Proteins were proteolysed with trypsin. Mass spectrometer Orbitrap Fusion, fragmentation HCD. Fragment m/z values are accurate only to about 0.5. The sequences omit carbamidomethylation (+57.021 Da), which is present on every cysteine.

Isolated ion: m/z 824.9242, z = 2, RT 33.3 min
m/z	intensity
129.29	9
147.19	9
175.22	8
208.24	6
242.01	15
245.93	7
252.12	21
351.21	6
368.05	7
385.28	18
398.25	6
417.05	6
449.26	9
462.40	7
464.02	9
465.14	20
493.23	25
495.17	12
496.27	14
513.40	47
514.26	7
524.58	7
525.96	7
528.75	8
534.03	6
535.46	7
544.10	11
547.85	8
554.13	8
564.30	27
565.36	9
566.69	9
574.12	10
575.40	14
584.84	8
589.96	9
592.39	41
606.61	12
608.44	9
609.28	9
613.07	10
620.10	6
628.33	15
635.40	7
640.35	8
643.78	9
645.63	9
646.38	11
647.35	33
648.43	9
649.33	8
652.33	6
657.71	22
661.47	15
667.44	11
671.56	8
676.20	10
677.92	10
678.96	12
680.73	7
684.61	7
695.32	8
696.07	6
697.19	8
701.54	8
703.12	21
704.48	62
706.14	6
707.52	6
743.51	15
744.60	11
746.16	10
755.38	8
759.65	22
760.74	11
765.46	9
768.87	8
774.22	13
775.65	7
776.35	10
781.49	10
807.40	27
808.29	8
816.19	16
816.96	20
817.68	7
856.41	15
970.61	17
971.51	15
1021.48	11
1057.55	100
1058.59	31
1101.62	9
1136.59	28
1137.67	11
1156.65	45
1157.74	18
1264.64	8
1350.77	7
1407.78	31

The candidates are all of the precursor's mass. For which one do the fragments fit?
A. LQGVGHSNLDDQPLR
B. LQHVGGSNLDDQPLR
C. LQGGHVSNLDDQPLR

The answer is C. The matched b and y ions number 20 for A, 19 for B and 22 for C.

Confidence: 99%
Matched peaks: 1057.55 y9, 704.48 y13++, 513.40 y4, 1156.65 y10, 592.39 b6, 647.35 y11++, 1407.78 y13, 1058.59 y9 isotope, 1136.59 b11, 564.30 a6, 493.23 b5, 1157.74 y10 isotope, 385.28 y3, 970.61 y8, 816.19 prec-H2O++, 628.33 y5, 856.41 y7, 743.51 y6, 661.47 b7-H2O, 575.40 b6-NH3, 1137.67 b11 isotope, 1021.48 b10, 776.35 b8-NH3, 765.46 a8, 175.22 y1, 1264.64 b12, 1350.77 y12, 514.26 y4 isotope